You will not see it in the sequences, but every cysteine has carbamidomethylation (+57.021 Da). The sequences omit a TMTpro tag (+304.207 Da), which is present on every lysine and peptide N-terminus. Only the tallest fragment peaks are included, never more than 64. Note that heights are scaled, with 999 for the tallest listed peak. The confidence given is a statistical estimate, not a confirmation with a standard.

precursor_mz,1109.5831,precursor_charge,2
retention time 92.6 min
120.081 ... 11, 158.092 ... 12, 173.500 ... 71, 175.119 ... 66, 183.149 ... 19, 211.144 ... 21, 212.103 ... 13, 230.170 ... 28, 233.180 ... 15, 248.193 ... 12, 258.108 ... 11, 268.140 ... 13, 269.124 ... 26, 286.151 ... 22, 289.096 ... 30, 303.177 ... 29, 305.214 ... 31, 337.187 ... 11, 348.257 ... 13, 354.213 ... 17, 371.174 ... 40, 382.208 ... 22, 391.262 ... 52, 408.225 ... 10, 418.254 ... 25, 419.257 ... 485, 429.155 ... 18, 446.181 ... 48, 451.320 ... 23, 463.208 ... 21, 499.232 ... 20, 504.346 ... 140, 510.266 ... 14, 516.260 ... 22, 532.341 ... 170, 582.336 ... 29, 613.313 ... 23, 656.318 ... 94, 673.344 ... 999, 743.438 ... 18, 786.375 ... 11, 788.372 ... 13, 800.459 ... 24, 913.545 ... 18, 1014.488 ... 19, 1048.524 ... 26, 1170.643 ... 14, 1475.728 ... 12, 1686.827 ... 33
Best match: NIPNGLQEFLDPLCQR
Estimated probability: 0.99
Formula: C91[13C]7H157N25[15N]2O29S; Calculated monoisotopic mass: 2217.1537 Da; Error: -0.9 ppm; Explained intensity: 88%; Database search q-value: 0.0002; Precursor neutral mass: 2217.152 Da; Order taken from the database: P3-N4, Q7-E8, F9-L10, P12-L13
Peak annotations:
  120.081 immonium F
  158.092 y1-NH3
  175.119 y1
  183.149 internal-IP-CO
  211.144 internal-IP
  212.103 internal-PN
  258.108 internal-QE
  269.124 internal-PNG
  286.151 y2-NH3
  289.096 internal-CQ
  303.177 y2
  305.214 tag ion
  371.174 internal-PLC
  382.208 internal-IPNG
  391.262 a1
  419.257 b1
  446.181 y3-NH3
  463.208 y3
  499.232 internal-PLCQ
  504.346 a2
  510.266 internal-PNGLQ
  532.341 b2
  656.318 y5-NH3
  673.344 y5
  743.438 b4
  788.372 y6
  800.459 b5
  913.545 b6
  1048.524 y8
  1170.643 b8
  1475.728 y12
  1686.827 y14

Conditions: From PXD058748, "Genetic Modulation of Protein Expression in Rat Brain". The material is from Rattus norvegicus. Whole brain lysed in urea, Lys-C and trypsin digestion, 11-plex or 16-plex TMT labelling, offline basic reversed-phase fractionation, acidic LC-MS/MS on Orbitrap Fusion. Recorded for this sample: material: whole brain. Proteolytic enzyme: trypsin. Fragment spectra were generated by HCD and measured on Orbitrap Fusion.